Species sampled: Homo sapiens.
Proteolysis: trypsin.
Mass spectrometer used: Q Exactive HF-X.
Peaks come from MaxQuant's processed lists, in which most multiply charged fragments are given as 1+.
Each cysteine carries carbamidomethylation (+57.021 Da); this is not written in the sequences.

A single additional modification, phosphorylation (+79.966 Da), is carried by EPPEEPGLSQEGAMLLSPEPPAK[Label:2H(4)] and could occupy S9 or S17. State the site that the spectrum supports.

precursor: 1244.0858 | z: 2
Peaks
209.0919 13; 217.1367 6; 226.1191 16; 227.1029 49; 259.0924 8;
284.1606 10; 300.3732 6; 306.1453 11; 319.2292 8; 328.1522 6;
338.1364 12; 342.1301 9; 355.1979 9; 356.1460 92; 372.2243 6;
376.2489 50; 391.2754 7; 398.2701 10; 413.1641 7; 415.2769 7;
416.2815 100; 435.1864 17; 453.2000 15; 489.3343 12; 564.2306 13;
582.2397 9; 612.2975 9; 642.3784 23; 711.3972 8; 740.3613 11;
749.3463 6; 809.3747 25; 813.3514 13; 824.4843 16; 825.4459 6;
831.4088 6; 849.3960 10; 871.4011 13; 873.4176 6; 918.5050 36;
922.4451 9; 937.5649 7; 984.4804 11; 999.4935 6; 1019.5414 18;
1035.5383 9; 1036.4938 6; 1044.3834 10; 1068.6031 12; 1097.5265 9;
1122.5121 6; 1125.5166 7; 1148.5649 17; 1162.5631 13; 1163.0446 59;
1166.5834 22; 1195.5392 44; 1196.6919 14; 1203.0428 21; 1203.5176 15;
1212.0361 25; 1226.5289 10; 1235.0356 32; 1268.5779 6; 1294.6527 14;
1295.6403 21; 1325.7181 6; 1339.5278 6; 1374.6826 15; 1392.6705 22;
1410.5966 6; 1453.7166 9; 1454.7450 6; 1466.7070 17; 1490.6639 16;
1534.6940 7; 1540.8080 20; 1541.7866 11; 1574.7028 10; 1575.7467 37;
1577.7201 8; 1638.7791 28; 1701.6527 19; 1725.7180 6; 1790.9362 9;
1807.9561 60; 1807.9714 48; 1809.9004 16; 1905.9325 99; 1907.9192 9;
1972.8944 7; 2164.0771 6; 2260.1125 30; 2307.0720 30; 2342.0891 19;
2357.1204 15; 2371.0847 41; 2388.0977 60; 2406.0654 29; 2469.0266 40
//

The fragment evidence, y7 at 809.3747, y10 at 1166.5834 and y12 at 1294.6527, agrees with S17 but not with S9. Site = S17; peptide = EPPEEPGLSQEGAMLLS[Phospho]PEPPAK[Label:2H(4)].

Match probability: 0.99
Assigned peaks:
416.2815  y4
1905.9325  y18
356.1460  int(PEE)
1807.9561  y18-98
227.1029  b2
2260.1125  y22-98
1638.7791  y15
809.3747  y7
642.3784  y6
1166.5834  y10
1540.8080  y15-98
435.1864  b4-18
1148.5649  y10-18
824.4843  y8-98
453.2000  b4
1294.6527  y12
564.2306  b5-18
209.0919  b2-18
338.1364  int(PEE-18)
1068.6031  y10-98
306.1453  b3-18
398.2701  y4-18
849.3960  b8
922.4451  y8
582.2397  b5
612.2975  int(PGLSQE)
1035.5383  y9
355.1979  int(PGLS)
319.2292  y3
711.3972  y7-98
1534.6940  y14-17
413.1641  int(EEPG)
937.5649  y9-98
1122.5121  y21-17^2
1325.7181  y13-98